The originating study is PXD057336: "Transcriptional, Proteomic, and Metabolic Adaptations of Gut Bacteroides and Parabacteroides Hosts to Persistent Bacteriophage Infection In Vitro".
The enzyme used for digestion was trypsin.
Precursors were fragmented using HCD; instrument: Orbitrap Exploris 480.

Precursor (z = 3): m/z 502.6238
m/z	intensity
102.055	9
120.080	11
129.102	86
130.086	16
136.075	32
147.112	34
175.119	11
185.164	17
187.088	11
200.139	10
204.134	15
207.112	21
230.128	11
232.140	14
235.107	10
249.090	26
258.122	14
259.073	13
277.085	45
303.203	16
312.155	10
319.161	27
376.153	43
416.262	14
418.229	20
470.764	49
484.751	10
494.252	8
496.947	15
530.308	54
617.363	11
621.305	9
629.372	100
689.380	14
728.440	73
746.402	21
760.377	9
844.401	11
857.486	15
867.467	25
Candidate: KYEIAEIKVEGVK
Estimated probability: 90%
Modified residues: none
Chemical formula: C69H116N16O21
Share of listed intensity explained: 23%
Bonds covered: 3 of 12
Neutral mass: 1504.850 Da
Fragment annotation: y1-H2O+ 129.102; y1+ 147.112; immonium Y 136.075; y3+ 303.203; y1-NH3+ 130.086; parent-NH3+++ 496.947; y12++ 689.380; immonium E 102.055
Further peaks fit a co-eluting peptide: M[Oxidation]EVVNALGR (2+), giving y1+ 175.119; y2+ 232.140; b2+ 277.085; b3+ 376.153; y4+ 416.262; y5+ 530.308; y6+ 629.372; y7+ 728.440; y8+ 857.486